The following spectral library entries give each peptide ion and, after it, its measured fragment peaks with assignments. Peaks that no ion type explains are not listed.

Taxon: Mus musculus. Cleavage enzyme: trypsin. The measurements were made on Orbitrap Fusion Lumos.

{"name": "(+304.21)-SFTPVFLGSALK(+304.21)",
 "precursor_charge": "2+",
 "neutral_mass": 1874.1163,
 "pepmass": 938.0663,
 "mzs": [120.080, 169.133, 197.127, 298.175, 305.214, 344.196, 364.251, 392.246, 445.245, 451.319, 457.279, 511.319, 514.301, 521.303, 539.314, 564.403, 601.335, 612.366, 622.351, 635.440, 640.361, 704.465, 709.420, 719.406, 722.473, 737.414, 761.482, 779.493, 808.487, 836.483, 892.577, 955.555, 965.539, 983.550, 1039.646, 1068.642, 1096.635, 1138.716, 1153.656, 1212.695, 1217.752, 1222.685, 1235.767, 1240.689, 1293.716, 1311.724, 1336.816, 1406.792, 1424.810, 1483.881],
 "intensities": [3, 5, 5, 2, 17, 10, 5, 44, 2, 64, 3, 15, 2, 8, 48, 32, 2, 21, 12, 21, 100, 2, 2, 3, 19, 3, 3, 57, 16, 45, 30, 12, 3, 46, 31, 3, 24, 3, 10, 3, 2, 4, 52, 11, 7, 12, 11, 2, 8, 5],
 "assignment": ["imm F", "internal PV-CO", "internal PV", "internal TPV", "intact tag", "internal PVF", "a1", "b1", "internal FTPV", "y1", "internal PVFL", "a2", "internal PVFLG", "b2-H2O", "b2", "y2", "internal PVFLGS", "a3", "b3-H2O", "y3", "b3", "y4-H2O", "a4", "b4-H2O", "y4", "b4", "y5-H2O", "y5", "a5", "b5", "y6", "a6", "b6-H2O", "b6", "y7", "a7", "b7", "y8", "b8", "a9", "y9-H2O", "b9-H2O", "y9", "b9", "b10-H2O", "b10", "y10", "b11-H2O", "b11", "y11"]}
Chance of being right: 0.99

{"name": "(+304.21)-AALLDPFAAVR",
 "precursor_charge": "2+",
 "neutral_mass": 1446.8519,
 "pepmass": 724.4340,
 "mzs": [120.080, 175.118, 217.133, 245.127, 257.161, 305.214, 316.165, 345.224, 348.256, 376.251, 387.202, 416.263, 447.287, 486.272, 560.372, 643.355, 660.381, 673.457, 788.482, 1072.607],
 "intensities": [2, 11, 2, 1, 1, 5, 4, 1, 3, 9, 5, 1, 6, 2, 7, 3, 100, 5, 31, 3],
 "assignment": ["imm F", "y1", "internal PF-CO", "internal PF", "y2-NH3", "intact tag", "internal PFA", "y3", "a1", "b1", "internal PFAA", "y4", "b2", "internal PFAAV", "b3", "y6-NH3", "y6", "b4", "b5", "y10"]}
Chance of being right: 0.99

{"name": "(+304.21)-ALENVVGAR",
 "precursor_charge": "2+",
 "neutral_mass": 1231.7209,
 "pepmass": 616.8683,
 "mzs": [112.087, 158.092, 175.119, 186.124, 214.119, 229.129, 243.133, 244.093, 246.156, 286.151, 303.178, 305.214, 343.162, 348.257, 357.177, 376.252, 385.220, 402.246, 456.246, 461.339, 489.336, 501.314, 598.331, 704.424, 732.421, 744.400, 803.495, 831.488, 857.483, 930.557, 987.578],
 "intensities": [7, 22, 77, 4, 4, 9, 3, 4, 6, 29, 17, 19, 4, 13, 7, 47, 15, 19, 5, 4, 29, 11, 16, 4, 100, 18, 14, 78, 39, 30, 16],
 "assignment": ["imm R-NH3", "y1-NH3", "y1", "internal NV-CO", "internal NV", "y2-NH3", "internal LE", "internal EN", "y2", "y3-NH3", "y3", "intact tag", "internal ENV", "a1", "internal LEN", "b1", "y4-NH3", "y4", "internal LENV", "a2", "b2", "y5", "y6-NH3", "a4", "b4", "y7", "a5", "b5", "y8", "b6", "b7"]}
Chance of being right: 0.99

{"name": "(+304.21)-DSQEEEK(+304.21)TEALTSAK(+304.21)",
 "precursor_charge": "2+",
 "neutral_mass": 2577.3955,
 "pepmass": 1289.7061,
 "mzs": [305.214, 420.240, 451.319, 522.355, 609.389, 710.434, 823.519, 878.448, 893.415, 894.556, 1022.460, 1023.593, 1124.648, 1454.769, 1684.840, 1755.888, 1868.962],
 "intensities": [48, 75, 100, 34, 70, 80, 38, 47, 25, 63, 49, 30, 77, 56, 35, 39, 26],
 "assignment": ["intact tag", "b1", "y1", "y2", "y3", "y4", "y5", "b10++", "b5", "y6", "b6", "y7", "y8", "b7", "b9", "b10", "b11"]}
Chance of being right: 0.99

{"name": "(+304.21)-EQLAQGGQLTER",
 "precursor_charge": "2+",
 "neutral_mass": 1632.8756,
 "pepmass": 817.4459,
 "mzs": [175.119, 305.213, 434.257, 562.315, 675.399, 746.436, 760.392, 808.934, 871.431, 888.452, 959.490, 1072.574, 1200.626],
 "intensities": [86, 43, 60, 88, 100, 82, 59, 45, 49, 77, 74, 86, 95],
 "assignment": ["y1", "intact tag", "b1", "b2", "b3", "b4", "y7", "p-NH3++", "y8-NH3", "y8", "y9", "y10", "y11"]}
Chance of being right: 0.99